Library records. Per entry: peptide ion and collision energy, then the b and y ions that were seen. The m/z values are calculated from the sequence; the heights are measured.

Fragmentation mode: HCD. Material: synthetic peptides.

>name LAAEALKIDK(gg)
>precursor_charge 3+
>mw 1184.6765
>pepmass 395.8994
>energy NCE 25
m/z: 185.128 | intensity: 100 | ion: b2
m/z: 256.166 | intensity: 12 | ion: b3
m/z: 261.156 | intensity: 25 | ion: y1
m/z: 365.727 | intensity: 3 | ion: y5 2+
m/z: 376.183 | intensity: 20 | ion: y2
m/z: 385.208 | intensity: 13 | ion: b4
m/z: 401.245 | intensity: 11 | ion: y6 2+
m/z: 456.245 | intensity: 11 | ion: b5
m/z: 465.766 | intensity: 10 | ion: y7 2+
m/z: 489.267 | intensity: 15 | ion: y3
m/z: 501.285 | intensity: 24 | ion: y8 2+
m/z: 569.329 | intensity: 2 | ion: b6
m/z: 617.362 | intensity: 25 | ion: y4
m/z: 697.424 | intensity: 5 | ion: b7
m/z: 730.446 | intensity: 24 | ion: y5
m/z: 801.483 | intensity: 50 | ion: y6
m/z: 930.525 | intensity: 11 | ion: y7

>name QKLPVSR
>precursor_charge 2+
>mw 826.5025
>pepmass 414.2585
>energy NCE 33
m/z: 175.119 | intensity: 19 | ion: y1
m/z: 229.640 | intensity: 7 | ion: y4 2+
m/z: 257.161 | intensity: 1 | ion: b2
m/z: 262.151 | intensity: 5 | ion: y2
m/z: 286.182 | intensity: 2 | ion: y5 2+
m/z: 361.219 | intensity: 6 | ion: y3
m/z: 370.245 | intensity: 5 | ion: b3
m/z: 458.272 | intensity: 100 | ion: y4
m/z: 571.356 | intensity: 50 | ion: y5
m/z: 699.451 | intensity: 4 | ion: y6

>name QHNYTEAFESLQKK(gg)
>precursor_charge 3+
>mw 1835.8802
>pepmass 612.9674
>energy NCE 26
m/z: 261.156 | intensity: 19 | ion: y1
m/z: 266.125 | intensity: 5 | ion: b2
m/z: 315.700 | intensity: 3 | ion: y4 2+
m/z: 359.216 | intensity: 10 | ion: y5 2+
m/z: 380.168 | intensity: 5 | ion: b3
m/z: 387.164 | intensity: 10 | ion: b6 2+
m/z: 389.251 | intensity: 23 | ion: y2
m/z: 422.683 | intensity: 18 | ion: b7 2+
m/z: 423.738 | intensity: 8 | ion: y6 2+
m/z: 496.217 | intensity: 11 | ion: b8 2+
m/z: 497.272 | intensity: 17 | ion: y7 2+
m/z: 517.309 | intensity: 40 | ion: y3
m/z: 543.231 | intensity: 5 | ion: b4
m/z: 560.738 | intensity: 9 | ion: b9 2+
m/z: 630.393 | intensity: 32 | ion: y4
m/z: 717.425 | intensity: 100 | ion: y5
m/z: 773.321 | intensity: 19 | ion: b6
m/z: 786.389 | intensity: 5 | ion: y12 2+
m/z: 844.358 | intensity: 63 | ion: b7
m/z: 846.468 | intensity: 47 | ion: y6
m/z: 991.427 | intensity: 19 | ion: b8
m/z: 993.536 | intensity: 18 | ion: y7
m/z: 1120.469 | intensity: 4 | ion: b9

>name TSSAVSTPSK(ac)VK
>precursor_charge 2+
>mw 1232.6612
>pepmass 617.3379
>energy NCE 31
m/z: 147.113 | intensity: 4 | ion: y1
m/z: 189.087 | intensity: 13 | ion: b2
m/z: 246.181 | intensity: 2 | ion: y2
m/z: 276.119 | intensity: 6 | ion: b3
m/z: 347.156 | intensity: 18 | ion: b4
m/z: 351.213 | intensity: 1 | ion: y6 2+
m/z: 416.287 | intensity: 4 | ion: y3
m/z: 446.225 | intensity: 7 | ion: b5
m/z: 503.319 | intensity: 3 | ion: y4
m/z: 600.372 | intensity: 55 | ion: y5
m/z: 701.419 | intensity: 23 | ion: y6
m/z: 788.451 | intensity: 100 | ion: y7
m/z: 887.520 | intensity: 37 | ion: y8
m/z: 958.557 | intensity: 15 | ion: y9
m/z: 1045.589 | intensity: 18 | ion: y10
m/z: 1132.621 | intensity: 1 | ion: y11

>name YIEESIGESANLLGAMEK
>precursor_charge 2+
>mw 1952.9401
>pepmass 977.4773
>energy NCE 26
m/z: 147.113 | intensity: 4 | ion: y1
m/z: 276.155 | intensity: 6 | ion: y2
m/z: 277.155 | intensity: 24 | ion: b2
m/z: 406.197 | intensity: 18 | ion: b3
m/z: 407.196 | intensity: 15 | ion: y3
m/z: 478.233 | intensity: 6 | ion: y4
m/z: 535.254 | intensity: 49 | ion: y5
m/z: 622.272 | intensity: 15 | ion: b5
m/z: 648.339 | intensity: 17 | ion: y6
m/z: 735.356 | intensity: 3 | ion: b6
m/z: 761.423 | intensity: 6 | ion: y7
m/z: 792.377 | intensity: 3 | ion: b7
m/z: 839.404 | intensity: 2 | ion: y16 2+
m/z: 875.466 | intensity: 12 | ion: y8
m/z: 921.420 | intensity: 4 | ion: b8
m/z: 946.503 | intensity: 13 | ion: y9
m/z: 1033.535 | intensity: 34 | ion: y10
m/z: 1162.577 | intensity: 19 | ion: y11
m/z: 1193.532 | intensity: 1 | ion: b11
m/z: 1219.599 | intensity: 100 | ion: y12
m/z: 1306.616 | intensity: 3 | ion: b12
m/z: 1332.683 | intensity: 20 | ion: y13
m/z: 1419.715 | intensity: 26 | ion: y14
m/z: 1548.757 | intensity: 11 | ion: y15
m/z: 1677.800 | intensity: 11 | ion: y16
m/z: 1678.799 | intensity: 7 | ion: b16

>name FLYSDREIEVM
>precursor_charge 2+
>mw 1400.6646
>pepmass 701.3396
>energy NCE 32
m/z: 150.058 | intensity: 53 | ion: y1
m/z: 249.127 | intensity: 25 | ion: y2
m/z: 261.160 | intensity: 35 | ion: b2
m/z: 776.397 | intensity: 7 | ion: y6
m/z: 782.383 | intensity: 6 | ion: b6
m/z: 891.424 | intensity: 8 | ion: y7
m/z: 911.426 | intensity: 19 | ion: b7
m/z: 978.456 | intensity: 44 | ion: y8
m/z: 1024.510 | intensity: 21 | ion: b8
m/z: 1141.519 | intensity: 87 | ion: y9
m/z: 1153.552 | intensity: 100 | ion: b9
m/z: 1252.621 | intensity: 7 | ion: b10
m/z: 1254.604 | intensity: 7 | ion: y10

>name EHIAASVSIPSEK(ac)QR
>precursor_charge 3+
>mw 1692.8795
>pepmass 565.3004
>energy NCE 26
m/z: 267.109 | intensity: 2 | ion: b2
m/z: 380.193 | intensity: 8 | ion: b3
m/z: 393.709 | intensity: 92 | ion: y6 2+
m/z: 398.203 | intensity: 5 | ion: b8 2+
m/z: 450.251 | intensity: 3 | ion: y7 2+
m/z: 451.230 | intensity: 3 | ion: b4
m/z: 473.283 | intensity: 3 | ion: y3
m/z: 522.267 | intensity: 7 | ion: b5
m/z: 602.326 | intensity: 3 | ion: y4
m/z: 609.299 | intensity: 7 | ion: b6
m/z: 689.358 | intensity: 10 | ion: y5
m/z: 708.367 | intensity: 5 | ion: b7
m/z: 786.410 | intensity: 100 | ion: y6
m/z: 795.400 | intensity: 22 | ion: b8
m/z: 908.484 | intensity: 4 | ion: b9
m/z: 986.527 | intensity: 2 | ion: y8

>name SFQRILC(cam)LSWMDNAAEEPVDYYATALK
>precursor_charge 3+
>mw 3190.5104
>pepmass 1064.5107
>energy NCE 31
m/z: 147.113 | intensity: 4 | ion: y1
m/z: 235.108 | intensity: 1 | ion: b2
m/z: 260.197 | intensity: 4 | ion: y2
m/z: 331.234 | intensity: 8 | ion: y3
m/z: 432.282 | intensity: 14 | ion: y4
m/z: 453.237 | intensity: 3 | ion: b7 2+
m/z: 503.319 | intensity: 16 | ion: y5
m/z: 519.267 | intensity: 9 | ion: b4
m/z: 553.295 | intensity: 3 | ion: b9 2+
m/z: 570.800 | intensity: 16 | ion: y10 2+
m/z: 632.352 | intensity: 12 | ion: b5
m/z: 646.334 | intensity: 2 | ion: b10 2+
m/z: 666.382 | intensity: 17 | ion: y6
m/z: 745.436 | intensity: 38 | ion: b6
m/z: 769.368 | intensity: 1 | ion: b12 2+
m/z: 826.390 | intensity: 3 | ion: b13 2+
m/z: 829.445 | intensity: 20 | ion: y7
m/z: 861.908 | intensity: 36 | ion: b14 2+
m/z: 897.427 | intensity: 3 | ion: b15 2+
m/z: 905.466 | intensity: 18 | ion: b7
m/z: 944.472 | intensity: 25 | ion: y8
m/z: 1018.550 | intensity: 41 | ion: b8
m/z: 1043.541 | intensity: 7 | ion: y9
m/z: 1105.582 | intensity: 36 | ion: b9
m/z: 1140.594 | intensity: 100 | ion: y10
m/z: 1269.636 | intensity: 27 | ion: y11
m/z: 1291.662 | intensity: 19 | ion: b10
m/z: 1398.679 | intensity: 29 | ion: y12
m/z: 1422.702 | intensity: 10 | ion: b11
m/z: 1469.716 | intensity: 22 | ion: y13
m/z: 1537.729 | intensity: 6 | ion: b12
m/z: 1540.753 | intensity: 5 | ion: y14
m/z: 1651.772 | intensity: 1 | ion: b13
m/z: 1769.823 | intensity: 1 | ion: y16
m/z: 1793.846 | intensity: 1 | ion: b15